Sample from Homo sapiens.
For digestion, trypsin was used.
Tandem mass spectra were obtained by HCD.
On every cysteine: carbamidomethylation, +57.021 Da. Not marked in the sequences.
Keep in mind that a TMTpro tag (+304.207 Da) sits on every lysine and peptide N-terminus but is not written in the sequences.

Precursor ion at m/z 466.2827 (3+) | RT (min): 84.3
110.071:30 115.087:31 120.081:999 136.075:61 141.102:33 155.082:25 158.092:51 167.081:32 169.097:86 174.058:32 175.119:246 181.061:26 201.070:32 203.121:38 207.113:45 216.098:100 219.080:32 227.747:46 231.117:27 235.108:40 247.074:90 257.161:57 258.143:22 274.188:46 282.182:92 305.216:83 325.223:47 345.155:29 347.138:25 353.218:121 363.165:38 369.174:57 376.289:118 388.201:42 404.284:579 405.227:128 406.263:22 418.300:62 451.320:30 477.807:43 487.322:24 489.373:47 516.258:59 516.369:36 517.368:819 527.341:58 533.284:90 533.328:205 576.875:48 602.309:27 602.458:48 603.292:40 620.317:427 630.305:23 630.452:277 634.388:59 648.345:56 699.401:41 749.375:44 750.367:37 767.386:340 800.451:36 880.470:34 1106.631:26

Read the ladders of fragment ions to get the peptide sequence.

With m/z 466.2827 and charge 3+, the precursor has a neutral mass of 1395.826 Da.

In the y series, reading runs from the C-terminus and begins at water plus a proton (19.018):
y1 175.119: +156.101 = R
y2 274.188: +99.069 = V
y3 405.227: +131.039 = M
y4 533.284: +128.057 = Q
y5 620.317: +87.033 = S
y6 767.386: +147.069 = F
y7 880.470: +113.084 = L/I
Going from the last y ion to the whole peptide (MH+): 516.36 = perhaps L/I + V, after taking off the terminal +304.21 (order unknown)

b series | from N-terminus | start H+ (1.007):
b1 404.284: +403.277 = V with the terminal +304.21
b2 517.368: +113.084 = L/I
b3 630.452: +113.084 = L/I

The sequence assigned to this spectrum is VLIFSQMVR, and its computed mass is 1395.823 Da. The ladders do not distinguish L from I.

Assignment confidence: 99%
Ion assignments: imm F (120.081), y1-NH3 (158.092), y1 (175.119), y3 2+ (203.121), int FS-CO (207.113), int SQ (216.098), int MV (231.117), int FS (235.108), y2-NH3 (257.161), y2 (274.188), cleaved tag (305.216), int FSQ-H2O (345.155), int SQM (347.138), int FSQ (363.165), a1 (376.289), y3-NH3 (388.201), b1 (404.284), y3 (405.227), a2 (489.373), y4-NH3 (516.258), b2 (517.368), y4 (533.284), y5-H2O (602.309), a3 (602.458), y5-NH3 (603.292), y5 (620.317), b3 (630.452), y6-H2O (749.375), y6-NH3 (750.367), y6 (767.386), y7 (880.470), b7-NH3 (1106.631)